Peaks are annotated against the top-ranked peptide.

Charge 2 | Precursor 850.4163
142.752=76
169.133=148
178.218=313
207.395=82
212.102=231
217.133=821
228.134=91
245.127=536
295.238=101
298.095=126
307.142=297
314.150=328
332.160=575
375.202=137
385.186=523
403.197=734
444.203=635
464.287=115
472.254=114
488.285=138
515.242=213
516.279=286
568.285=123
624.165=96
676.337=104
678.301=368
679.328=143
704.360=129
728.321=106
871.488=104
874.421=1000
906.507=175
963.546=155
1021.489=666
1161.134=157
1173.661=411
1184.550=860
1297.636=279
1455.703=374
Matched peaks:
307.142  y2
444.203  y3
515.242  y4
678.301  y5
874.421  y7
1021.489  y8
1184.550  y9
1297.636  y10
1455.703  y12
245.127  b2
332.160  b3
403.197  b4
516.279  b5
314.150  b3-H2O
385.186  b4-H2O
217.133  a2
375.202  a4
488.285  a5
298.095  int HC[Carbamidomethyl]
568.285  int PVYAH
728.321  int PVYAHC[Carbamidomethyl]
Ranked matches:
1. PFSAIYFPVYAHC[Carbamidomethyl]K | 99%
Modified residues: carbamidomethylation on C13
Elemental formula: C83H114N18O19S
Calculated monoisotopic mass: 1698.8228 Da
Precursor mass error: -2.8 ppm
Matched intensity: 77%
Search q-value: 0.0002
Protein: Electrogenic aspartate/glutamate antiporter SLC25A12, mitochondrial (SLC25A12, O75746)
Protein positions: 493-506
Organism: Homo sapiens
Order not shown by the fragments: P1-F2, P8-V9, C13-K14

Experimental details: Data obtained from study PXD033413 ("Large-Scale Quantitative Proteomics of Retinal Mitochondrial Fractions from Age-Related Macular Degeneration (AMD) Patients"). Sample from Homo sapiens. Sample details: material: retinal pigment epithelium, organelle-enriched fraction; clinical group: early AMD (Minnesota Grading System stage 2). The digest was prepared with trypsin. Acquisition instrument: Orbitrap Fusion Lumos.